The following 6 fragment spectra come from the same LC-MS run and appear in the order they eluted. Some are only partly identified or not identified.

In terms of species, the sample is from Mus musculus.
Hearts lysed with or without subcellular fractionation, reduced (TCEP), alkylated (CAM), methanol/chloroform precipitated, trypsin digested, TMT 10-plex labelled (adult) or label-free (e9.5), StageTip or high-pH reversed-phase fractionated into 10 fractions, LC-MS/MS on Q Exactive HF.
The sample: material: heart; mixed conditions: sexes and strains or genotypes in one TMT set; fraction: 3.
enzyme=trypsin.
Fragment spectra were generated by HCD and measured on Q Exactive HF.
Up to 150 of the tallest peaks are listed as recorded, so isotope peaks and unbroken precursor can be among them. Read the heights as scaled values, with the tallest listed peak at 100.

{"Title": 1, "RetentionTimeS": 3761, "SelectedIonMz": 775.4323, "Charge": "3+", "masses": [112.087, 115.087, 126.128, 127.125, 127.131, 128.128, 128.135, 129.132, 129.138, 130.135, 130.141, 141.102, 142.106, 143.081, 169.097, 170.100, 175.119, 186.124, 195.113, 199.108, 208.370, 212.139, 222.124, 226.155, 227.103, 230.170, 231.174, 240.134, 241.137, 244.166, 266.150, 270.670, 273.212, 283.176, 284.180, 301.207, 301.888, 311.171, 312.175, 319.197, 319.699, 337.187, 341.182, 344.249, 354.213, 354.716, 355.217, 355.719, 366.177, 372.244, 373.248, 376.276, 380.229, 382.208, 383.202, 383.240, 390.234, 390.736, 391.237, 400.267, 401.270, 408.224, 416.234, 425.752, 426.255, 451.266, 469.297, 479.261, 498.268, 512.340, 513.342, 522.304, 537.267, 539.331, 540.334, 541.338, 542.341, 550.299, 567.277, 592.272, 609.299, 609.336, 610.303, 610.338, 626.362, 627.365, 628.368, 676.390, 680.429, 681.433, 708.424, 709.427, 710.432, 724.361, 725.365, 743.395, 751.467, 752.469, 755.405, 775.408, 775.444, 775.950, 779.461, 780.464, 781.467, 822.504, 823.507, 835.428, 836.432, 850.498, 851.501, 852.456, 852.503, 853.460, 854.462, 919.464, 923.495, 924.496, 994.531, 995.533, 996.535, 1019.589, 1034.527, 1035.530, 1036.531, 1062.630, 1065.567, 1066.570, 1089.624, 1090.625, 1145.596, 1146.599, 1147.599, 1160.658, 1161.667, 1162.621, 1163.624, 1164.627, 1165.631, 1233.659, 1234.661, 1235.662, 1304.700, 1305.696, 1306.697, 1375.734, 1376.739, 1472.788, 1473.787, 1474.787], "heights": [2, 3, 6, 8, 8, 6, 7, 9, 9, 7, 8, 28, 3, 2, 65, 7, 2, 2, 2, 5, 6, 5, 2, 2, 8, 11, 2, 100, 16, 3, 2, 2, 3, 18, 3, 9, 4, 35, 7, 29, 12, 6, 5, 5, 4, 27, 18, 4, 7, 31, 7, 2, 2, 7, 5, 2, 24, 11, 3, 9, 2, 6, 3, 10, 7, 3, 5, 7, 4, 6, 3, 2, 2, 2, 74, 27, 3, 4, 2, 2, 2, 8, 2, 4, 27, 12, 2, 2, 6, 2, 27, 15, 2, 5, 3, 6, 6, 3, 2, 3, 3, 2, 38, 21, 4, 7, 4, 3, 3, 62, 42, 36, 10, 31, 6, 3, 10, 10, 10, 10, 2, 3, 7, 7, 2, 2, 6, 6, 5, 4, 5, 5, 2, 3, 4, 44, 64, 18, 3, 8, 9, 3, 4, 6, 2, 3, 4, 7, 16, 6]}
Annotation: none
Best hit: none found

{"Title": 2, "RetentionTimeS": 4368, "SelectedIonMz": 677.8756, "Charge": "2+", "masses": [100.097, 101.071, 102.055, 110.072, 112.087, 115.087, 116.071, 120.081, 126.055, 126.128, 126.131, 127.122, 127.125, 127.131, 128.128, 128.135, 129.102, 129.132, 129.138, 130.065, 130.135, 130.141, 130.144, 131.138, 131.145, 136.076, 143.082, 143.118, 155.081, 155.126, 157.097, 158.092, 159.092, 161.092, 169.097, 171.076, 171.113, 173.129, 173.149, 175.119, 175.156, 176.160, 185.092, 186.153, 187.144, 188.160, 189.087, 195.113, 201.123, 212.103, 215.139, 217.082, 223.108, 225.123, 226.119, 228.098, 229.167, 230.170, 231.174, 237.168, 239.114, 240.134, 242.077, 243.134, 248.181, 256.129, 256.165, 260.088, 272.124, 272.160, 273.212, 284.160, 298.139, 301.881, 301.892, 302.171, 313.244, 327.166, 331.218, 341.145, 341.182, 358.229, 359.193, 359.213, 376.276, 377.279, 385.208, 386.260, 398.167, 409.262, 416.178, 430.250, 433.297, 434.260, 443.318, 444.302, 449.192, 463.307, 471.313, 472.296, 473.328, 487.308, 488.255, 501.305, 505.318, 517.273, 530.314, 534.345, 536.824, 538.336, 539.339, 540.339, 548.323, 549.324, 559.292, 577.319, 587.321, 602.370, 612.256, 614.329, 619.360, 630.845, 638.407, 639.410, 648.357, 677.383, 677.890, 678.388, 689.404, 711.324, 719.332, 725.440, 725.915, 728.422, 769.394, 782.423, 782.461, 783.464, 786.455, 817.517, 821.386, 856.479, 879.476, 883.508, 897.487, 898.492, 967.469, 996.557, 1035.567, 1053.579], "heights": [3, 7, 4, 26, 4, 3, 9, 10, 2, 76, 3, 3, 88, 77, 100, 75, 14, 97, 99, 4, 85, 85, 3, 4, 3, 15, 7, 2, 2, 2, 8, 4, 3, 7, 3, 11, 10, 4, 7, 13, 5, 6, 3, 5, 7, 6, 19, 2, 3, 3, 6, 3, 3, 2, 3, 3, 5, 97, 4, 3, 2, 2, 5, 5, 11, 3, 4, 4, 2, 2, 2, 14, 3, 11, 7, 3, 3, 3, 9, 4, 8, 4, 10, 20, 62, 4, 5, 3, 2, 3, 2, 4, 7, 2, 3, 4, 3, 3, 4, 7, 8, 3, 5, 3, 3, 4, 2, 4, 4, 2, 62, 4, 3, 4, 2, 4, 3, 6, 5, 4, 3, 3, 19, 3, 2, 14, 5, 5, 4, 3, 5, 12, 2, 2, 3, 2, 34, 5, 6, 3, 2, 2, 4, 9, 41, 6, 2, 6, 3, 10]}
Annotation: 376.276 -> y1, 539.339 -> y2, 638.407 -> y3, 725.440 -> y4, 782.461 -> y5, 897.487 -> y6, 996.557 -> y7, 1053.579 -> y8, 189.087 -> b2, 302.171 -> b3, 359.193 -> b4, 879.476 -> y6-18, 1035.567 -> y8-18, 171.076 -> b2-18, 284.160 -> b3-18, 341.182 -> b4-18, 161.092 -> a2, 242.077 -> int. DGS-18, 260.088 -> int. DGS, 272.124 -> int. GVD, 272.160 -> int. TIG, 385.208 -> int. IGVD, 136.076 -> imm Y, 230.170 -> intact tag, 126.128 -> reporter ion, 126.131 -> reporter ion, 127.122 -> reporter ion, 127.125 -> reporter ion, 127.131 -> reporter ion, 128.128 -> reporter ion, 128.135 -> reporter ion, 129.132 -> reporter ion, 129.138 -> reporter ion, 130.135 -> reporter ion, 130.141 -> reporter ion, 130.144 -> reporter ion, 131.138 -> reporter ion, 131.145 -> reporter ion, 231.174 -> intact tag 13C, 377.279 -> y1 13C, 540.339 -> y2 13C, 639.410 -> y3 13C, 783.464 -> y5 13C, 898.492 -> y6 13C
Best hit: STIGVDGSVYK[+229.1629] (confidence 99%)
Modifications: a TMT 6/10/11-plex tag on K11
Chemical formula: C57[13C]4H100N13[15N]O20
Calculated mass: 1353.7343 Da
Intensity explained: 72%
Protein: Hexokinase-2 (Hk2, O08528)
Protein's organism: Mus musculus

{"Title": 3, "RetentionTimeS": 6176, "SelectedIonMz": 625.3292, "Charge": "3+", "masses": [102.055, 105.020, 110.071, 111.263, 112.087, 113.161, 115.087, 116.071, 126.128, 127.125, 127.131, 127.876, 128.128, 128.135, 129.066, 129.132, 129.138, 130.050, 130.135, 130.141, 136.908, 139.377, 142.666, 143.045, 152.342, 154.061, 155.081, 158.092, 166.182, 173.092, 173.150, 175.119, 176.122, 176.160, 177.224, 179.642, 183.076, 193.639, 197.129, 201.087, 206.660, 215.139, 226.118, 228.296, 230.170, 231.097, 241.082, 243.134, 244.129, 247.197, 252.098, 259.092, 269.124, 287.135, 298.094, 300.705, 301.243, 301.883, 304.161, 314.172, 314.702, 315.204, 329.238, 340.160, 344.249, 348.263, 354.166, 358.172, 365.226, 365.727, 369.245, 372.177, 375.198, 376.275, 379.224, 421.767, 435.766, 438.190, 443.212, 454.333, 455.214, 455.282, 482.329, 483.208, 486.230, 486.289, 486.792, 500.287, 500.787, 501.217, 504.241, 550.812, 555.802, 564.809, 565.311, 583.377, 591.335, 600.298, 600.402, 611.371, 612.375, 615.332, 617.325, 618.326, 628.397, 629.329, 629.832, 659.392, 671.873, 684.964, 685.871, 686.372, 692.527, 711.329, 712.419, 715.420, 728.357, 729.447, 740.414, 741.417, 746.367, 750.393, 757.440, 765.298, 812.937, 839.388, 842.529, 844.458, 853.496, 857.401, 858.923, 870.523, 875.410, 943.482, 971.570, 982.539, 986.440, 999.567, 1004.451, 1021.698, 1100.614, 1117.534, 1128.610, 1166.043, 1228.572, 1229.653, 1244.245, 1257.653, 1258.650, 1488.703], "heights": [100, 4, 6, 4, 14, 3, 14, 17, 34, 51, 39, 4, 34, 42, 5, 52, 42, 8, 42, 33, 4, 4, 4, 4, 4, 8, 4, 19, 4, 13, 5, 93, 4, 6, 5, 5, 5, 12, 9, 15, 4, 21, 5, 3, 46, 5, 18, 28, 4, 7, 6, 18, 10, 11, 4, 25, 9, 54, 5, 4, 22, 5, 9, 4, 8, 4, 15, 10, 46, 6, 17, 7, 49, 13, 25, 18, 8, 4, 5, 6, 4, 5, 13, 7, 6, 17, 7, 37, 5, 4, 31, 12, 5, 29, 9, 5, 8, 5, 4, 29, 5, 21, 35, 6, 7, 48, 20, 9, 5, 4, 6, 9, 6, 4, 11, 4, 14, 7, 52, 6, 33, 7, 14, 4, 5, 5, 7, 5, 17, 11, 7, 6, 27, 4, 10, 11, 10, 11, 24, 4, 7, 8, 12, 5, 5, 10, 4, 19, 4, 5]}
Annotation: 175.119 -> y1, 304.161 -> y2, 375.198 -> y3, 504.241 -> y4, 617.325 -> y5, 746.367 -> y6, 875.410 -> y7, 1004.451 -> y8, 1117.534 -> y9, 1488.703 -> y12, 193.639 -> b1^2, 628.397 -> b3, 314.702 -> b3^2, 757.440 -> b4, 379.224 -> b4^2, 870.523 -> b5, 435.766 -> b5^2, 999.567 -> b6, 500.287 -> b6^2, 1128.610 -> b7, 564.809 -> b7^2, 1257.653 -> b8, 629.329 -> b8^2, 685.871 -> b9^2, 750.393 -> b10^2, 158.092 -> y1-17, 287.135 -> y2-17, 358.172 -> y3-17, 486.230 -> y4-18, 600.298 -> y5-17, 728.357 -> y6-18, 857.401 -> y7-18, 986.440 -> y8-18, 1228.572 -> y10-18, 482.329 -> b2-17, 611.371 -> b3-17, 740.414 -> b4-17, 853.496 -> b5-17, 982.539 -> b6-17, 555.802 -> b7-18^2, 600.402 -> a3, 729.447 -> a4, 842.529 -> a5, 971.570 -> a6, 1100.614 -> a7, 1229.653 -> a8, 173.092 -> int. EA-28, 183.076 -> int. EA-18, 201.087 -> int. EA, 215.139 -> int. IE-28, 231.097 -> int. EE-28, 241.082 -> int. EE-18, 243.134 -> int. IE, 259.092 -> int. EE, 314.172 -> int. IEA, 354.166 -> int. IEE-18, 372.177 -> int. IEE, 443.212 -> int. EIEA, 501.217 -> int. EELE, 102.055 -> imm E, 112.087 -> imm R-17, 230.170 -> intact tag, 126.128 -> reporter ion, 127.125 -> reporter ion, 127.131 -> reporter ion, 128.128 -> reporter ion, 128.135 -> reporter ion, 129.132 -> reporter ion, 129.138 -> reporter ion, 130.135 -> reporter ion, 130.141 -> reporter ion, 176.122 -> y1 13C, 315.204 -> b3^2 13C, 500.787 -> b6^2 13C, 565.311 -> b7^2 13C, 612.375 -> b3-17 13C, 618.326 -> y5 13C, 629.832 -> b8^2 13C, 686.372 -> b9^2 13C, 741.417 -> b4-17 13C, 1258.650 -> b8 13C
Best hit: [+229.1629]-RIEELEEEIEAER (confidence 50%); or [+229.1629]-RIEELEEELEAER (confidence 50%)

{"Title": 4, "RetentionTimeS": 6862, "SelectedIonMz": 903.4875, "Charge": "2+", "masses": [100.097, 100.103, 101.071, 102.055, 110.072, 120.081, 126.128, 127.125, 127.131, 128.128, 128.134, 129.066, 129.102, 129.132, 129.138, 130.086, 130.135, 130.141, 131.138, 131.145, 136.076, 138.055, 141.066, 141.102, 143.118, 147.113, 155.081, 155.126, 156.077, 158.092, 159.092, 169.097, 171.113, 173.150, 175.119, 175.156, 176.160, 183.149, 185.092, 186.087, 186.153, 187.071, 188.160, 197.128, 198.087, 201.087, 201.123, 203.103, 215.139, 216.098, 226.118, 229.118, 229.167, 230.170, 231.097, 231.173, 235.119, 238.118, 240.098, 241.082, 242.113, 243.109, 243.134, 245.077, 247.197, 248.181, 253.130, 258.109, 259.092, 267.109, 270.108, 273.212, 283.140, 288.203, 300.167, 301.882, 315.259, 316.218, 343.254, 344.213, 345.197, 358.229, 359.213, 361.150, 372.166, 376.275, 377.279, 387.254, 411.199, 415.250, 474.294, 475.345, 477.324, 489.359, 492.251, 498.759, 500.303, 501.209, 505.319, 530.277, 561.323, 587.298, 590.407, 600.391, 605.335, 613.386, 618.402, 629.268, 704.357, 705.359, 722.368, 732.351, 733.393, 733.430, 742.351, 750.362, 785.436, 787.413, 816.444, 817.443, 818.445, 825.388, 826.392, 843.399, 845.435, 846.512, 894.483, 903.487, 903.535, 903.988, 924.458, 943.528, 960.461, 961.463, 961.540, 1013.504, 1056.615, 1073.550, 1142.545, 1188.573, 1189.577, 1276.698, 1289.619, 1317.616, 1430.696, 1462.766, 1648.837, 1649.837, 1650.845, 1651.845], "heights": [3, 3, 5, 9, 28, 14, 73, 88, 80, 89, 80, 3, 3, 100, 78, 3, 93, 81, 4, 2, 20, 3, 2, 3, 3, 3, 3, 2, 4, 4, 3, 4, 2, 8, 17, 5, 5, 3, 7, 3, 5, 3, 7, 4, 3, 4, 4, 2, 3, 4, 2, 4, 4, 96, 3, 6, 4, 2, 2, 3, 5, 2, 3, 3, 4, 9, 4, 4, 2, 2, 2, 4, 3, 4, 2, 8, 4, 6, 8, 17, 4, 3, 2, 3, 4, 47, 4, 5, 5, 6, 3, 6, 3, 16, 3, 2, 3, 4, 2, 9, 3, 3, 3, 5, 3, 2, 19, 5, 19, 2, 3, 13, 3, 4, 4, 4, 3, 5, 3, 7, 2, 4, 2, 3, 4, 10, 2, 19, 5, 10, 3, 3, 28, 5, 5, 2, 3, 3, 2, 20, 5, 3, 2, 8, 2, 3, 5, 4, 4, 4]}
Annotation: none
Best hit: no peptide assigned

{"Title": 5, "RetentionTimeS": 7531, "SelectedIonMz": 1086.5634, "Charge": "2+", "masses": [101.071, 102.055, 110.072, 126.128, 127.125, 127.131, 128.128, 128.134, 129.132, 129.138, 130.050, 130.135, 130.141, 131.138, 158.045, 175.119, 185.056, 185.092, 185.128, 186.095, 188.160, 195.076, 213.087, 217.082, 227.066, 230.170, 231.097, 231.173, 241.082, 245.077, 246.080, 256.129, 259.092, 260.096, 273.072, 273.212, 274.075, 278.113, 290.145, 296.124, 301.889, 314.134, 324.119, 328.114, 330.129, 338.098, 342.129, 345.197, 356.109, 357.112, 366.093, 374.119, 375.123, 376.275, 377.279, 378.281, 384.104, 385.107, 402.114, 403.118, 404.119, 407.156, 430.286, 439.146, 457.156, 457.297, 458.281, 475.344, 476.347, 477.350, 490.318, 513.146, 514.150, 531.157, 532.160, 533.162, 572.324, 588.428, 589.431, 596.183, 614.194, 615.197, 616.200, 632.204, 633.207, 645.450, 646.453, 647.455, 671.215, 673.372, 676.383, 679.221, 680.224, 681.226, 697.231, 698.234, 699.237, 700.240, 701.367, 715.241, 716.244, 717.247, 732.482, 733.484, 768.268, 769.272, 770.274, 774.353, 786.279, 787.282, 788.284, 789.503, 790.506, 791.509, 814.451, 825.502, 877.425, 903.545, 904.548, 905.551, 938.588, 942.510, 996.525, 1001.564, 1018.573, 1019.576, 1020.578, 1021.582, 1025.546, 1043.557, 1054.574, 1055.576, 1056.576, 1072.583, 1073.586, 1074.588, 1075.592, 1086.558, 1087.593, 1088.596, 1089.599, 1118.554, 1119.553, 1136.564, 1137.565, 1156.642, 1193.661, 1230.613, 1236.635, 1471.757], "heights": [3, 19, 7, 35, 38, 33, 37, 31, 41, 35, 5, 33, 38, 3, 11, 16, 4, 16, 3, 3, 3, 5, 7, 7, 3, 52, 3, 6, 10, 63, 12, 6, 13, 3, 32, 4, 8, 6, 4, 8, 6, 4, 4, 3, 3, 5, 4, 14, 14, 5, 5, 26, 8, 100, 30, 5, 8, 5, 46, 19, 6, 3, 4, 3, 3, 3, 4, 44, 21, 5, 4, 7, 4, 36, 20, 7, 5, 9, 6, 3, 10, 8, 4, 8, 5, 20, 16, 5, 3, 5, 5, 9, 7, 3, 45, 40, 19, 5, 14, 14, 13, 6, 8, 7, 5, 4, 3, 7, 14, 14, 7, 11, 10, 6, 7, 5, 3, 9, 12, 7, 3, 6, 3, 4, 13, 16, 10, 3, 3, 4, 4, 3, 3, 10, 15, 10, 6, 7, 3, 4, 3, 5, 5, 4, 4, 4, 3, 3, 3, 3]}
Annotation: 175.119 -> y1, 290.145 -> y2, 774.353 -> y6, 1230.613 -> y10, 1471.757 -> y12, 345.197 -> b1, 458.281 -> b2, 572.324 -> b3, 701.367 -> b4, 814.451 -> b5, 942.510 -> b6, 1043.557 -> b7, 1156.642 -> b8, 1025.546 -> b7-18, 430.286 -> a2, 673.372 -> a4, 1086.558 -> precursor^2, 101.071 -> imm Q, 102.055 -> imm E, 110.072 -> imm H, 230.170 -> intact tag, 126.128 -> reporter ion, 127.125 -> reporter ion, 127.131 -> reporter ion, 128.128 -> reporter ion, 128.134 -> reporter ion, 129.132 -> reporter ion, 129.138 -> reporter ion, 130.135 -> reporter ion, 130.141 -> reporter ion, 131.138 -> reporter ion, 231.173 -> intact tag 13C
Best hit: [+229.1629]-DLNELQTLIEAHFEN[+0.9840]R (confidence 90%)
Modifications: a TMT 6/10/11-plex tag on the N-terminus and deamidation on N15
Chemical formula: C92[13C]4H151N24[15N]O32
Calculated mass: 2171.1062 Da
Intensity explained: 30%
Protein: Troponin T, cardiac muscle (Tnnt2, P50752)
Protein's organism: Mus musculus

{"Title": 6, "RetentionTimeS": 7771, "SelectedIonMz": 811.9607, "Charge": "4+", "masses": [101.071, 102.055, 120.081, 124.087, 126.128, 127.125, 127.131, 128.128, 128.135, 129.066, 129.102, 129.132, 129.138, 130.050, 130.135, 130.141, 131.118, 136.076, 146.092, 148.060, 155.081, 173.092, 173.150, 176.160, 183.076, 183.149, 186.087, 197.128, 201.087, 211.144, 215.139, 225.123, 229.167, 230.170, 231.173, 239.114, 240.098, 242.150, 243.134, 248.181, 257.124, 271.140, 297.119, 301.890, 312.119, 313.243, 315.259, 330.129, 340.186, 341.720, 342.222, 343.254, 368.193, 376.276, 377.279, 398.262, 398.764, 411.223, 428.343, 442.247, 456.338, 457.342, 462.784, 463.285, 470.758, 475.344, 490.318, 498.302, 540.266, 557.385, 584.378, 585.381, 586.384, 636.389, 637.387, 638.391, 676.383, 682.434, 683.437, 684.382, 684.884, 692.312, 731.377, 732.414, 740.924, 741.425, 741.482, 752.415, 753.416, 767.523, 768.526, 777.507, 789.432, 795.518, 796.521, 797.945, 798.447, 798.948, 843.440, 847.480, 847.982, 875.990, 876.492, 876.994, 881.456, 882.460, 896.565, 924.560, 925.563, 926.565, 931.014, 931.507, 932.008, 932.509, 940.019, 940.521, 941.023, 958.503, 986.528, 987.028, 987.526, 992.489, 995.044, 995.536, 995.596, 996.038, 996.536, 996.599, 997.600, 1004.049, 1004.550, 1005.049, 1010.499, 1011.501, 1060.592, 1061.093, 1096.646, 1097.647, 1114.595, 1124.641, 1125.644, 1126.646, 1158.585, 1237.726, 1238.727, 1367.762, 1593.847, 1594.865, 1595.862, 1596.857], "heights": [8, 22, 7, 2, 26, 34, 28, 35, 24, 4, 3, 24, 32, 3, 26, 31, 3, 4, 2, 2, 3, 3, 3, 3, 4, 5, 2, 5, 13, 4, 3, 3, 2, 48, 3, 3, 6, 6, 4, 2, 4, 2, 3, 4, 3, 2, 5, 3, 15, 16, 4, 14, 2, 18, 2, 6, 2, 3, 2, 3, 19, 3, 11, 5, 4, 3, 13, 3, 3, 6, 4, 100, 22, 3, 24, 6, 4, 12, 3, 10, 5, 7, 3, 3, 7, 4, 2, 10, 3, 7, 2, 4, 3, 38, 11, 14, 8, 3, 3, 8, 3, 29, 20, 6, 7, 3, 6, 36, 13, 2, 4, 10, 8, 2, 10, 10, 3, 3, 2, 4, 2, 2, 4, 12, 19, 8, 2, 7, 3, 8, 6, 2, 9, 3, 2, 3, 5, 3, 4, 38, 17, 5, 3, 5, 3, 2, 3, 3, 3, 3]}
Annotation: 376.276 -> y1, 490.318 -> y2, 637.387 -> y3, 752.415 -> y4, 881.456 -> y5, 1010.499 -> y6, 1367.762 -> y7, 684.382 -> y7^2, 740.924 -> y8^2, 797.945 -> y9^2, 847.480 -> y10^2, 875.990 -> y11^2, 940.019 -> y12^2, 1004.049 -> y13^2, 1060.592 -> y14^2, 343.254 -> b1, 456.338 -> b2, 585.381 -> b3, 682.434 -> b4, 795.518 -> b5, 924.560 -> b6, 995.596 -> b7, 1124.641 -> b8, 1237.726 -> b9, 992.489 -> y6-18, 732.414 -> y8-17^2, 789.432 -> y9-17^2, 931.014 -> y12-18^2, 931.507 -> y12-17^2, 995.044 -> y13-18^2, 995.536 -> y13-17^2, 777.507 -> b5-18, 315.259 -> a1, 428.343 -> a2, 557.385 -> a3, 767.523 -> a5, 896.565 -> a6, 1096.646 -> a8, 173.092 -> int. EA-28, 183.076 -> int. EA-18, 183.149 -> int. PL-28, 186.087 -> int. QG, 201.087 -> int. EA, 211.144 -> int. PL, 215.139 -> int. LE-28, 225.123 -> int. LE-18, 242.150 -> int. IQ, 243.134 -> int. LE, 257.124 -> int. QQ, 271.140 -> int. GVN, 312.119 -> int. EAE-18, 330.129 -> int. EAE, 340.186 -> int. LEP, 411.223 -> int. PLEA, 540.266 -> int. PLEAE, 731.377 -> int. K[+229.1629]EED, 101.071 -> imm Q, 102.055 -> imm E, 120.081 -> imm F, 230.170 -> intact tag, 126.128 -> reporter ion, 127.125 -> reporter ion, 127.131 -> reporter ion, 128.128 -> reporter ion, 128.135 -> reporter ion, 129.132 -> reporter ion, 129.138 -> reporter ion, 130.135 -> reporter ion, 130.141 -> reporter ion, 231.173 -> intact tag 13C, 377.279 -> y1 13C, 457.342 -> b2 13C, 586.384 -> b3 13C, 638.391 -> y3 13C, 683.437 -> b4 13C, 684.884 -> y7^2 13C, 741.425 -> y8^2 13C, 753.416 -> y4 13C, 768.526 -> a5 13C, 796.521 -> b5 13C, 798.447 -> y9^2 13C, 798.948 -> y9^2 13C2, 847.982 -> y10^2 13C, 876.492 -> y11^2 13C, 876.994 -> y11^2 13C2, 882.460 -> y5 13C, 925.563 -> b6 13C, 926.565 -> b6 13C2, 932.008 -> y12-17^2 13C, 932.509 -> y12-17^2 13C2, 940.521 -> y12^2 13C, 941.023 -> y12^2 13C2, 996.038 -> y13-17^2 13C, 996.536 -> y13-17^2 13C2, 996.599 -> b7 13C, 997.600 -> b7 13C2, 1004.550 -> y13^2 13C, 1005.049 -> y13^2 13C2, 1011.501 -> y6 13C, 1061.093 -> y14^2 13C, 1097.647 -> a8 13C, 1125.644 -> b8 13C, 1126.646 -> b8 13C2, 1238.727 -> b9 13C
Best hit: [+229.1629]-LLEPLEAEIQQGVNLK[+229.1629]EEDFNK[+229.1629] selected as M+1 (confidence 99%)
Modifications: a TMT 6/10/11-plex tag on the N-terminus, a TMT 6/10/11-plex tag on K16 and a TMT 6/10/11-plex tag on K22
Chemical formula: C137[13C]12H242N31[15N]3O45
Calculated mass: 3242.8007 Da
Intensity explained: 87%
Protein: Dystrophin (Dmd, P11531)
Protein's organism: Mus musculus